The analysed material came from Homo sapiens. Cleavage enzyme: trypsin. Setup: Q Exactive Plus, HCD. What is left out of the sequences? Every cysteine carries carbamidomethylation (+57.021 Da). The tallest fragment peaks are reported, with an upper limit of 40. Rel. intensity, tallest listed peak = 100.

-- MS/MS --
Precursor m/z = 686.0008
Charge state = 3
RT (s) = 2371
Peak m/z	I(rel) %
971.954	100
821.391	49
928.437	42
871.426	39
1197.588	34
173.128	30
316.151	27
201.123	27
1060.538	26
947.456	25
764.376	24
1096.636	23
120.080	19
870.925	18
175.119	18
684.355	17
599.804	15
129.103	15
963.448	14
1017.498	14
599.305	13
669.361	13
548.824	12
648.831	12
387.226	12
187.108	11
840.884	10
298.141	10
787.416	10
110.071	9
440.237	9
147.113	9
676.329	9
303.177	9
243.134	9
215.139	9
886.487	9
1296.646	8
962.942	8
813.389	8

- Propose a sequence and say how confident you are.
  - ISDVNCAVHLCSLFHQR - 0.99

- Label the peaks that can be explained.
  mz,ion
110.07,immonium H
120.08,immonium F
173.13,a2
175.12,y1
201.12,b2
298.14,b3-H2O
303.18,y2
316.15,b3
440.24,y3
599.31,y9^2
599.80,y9^2 iso1
648.83,y10^2
684.36,y11^2
764.38,y12^2
787.42,y6
821.39,y13^2
870.93,y14^2
928.44,y15^2
947.46,y7
962.94,y16-H2O^2
963.45,y16-NH3^2
971.95,y16^2
1060.54,y8
1197.59,y9
1296.65,y10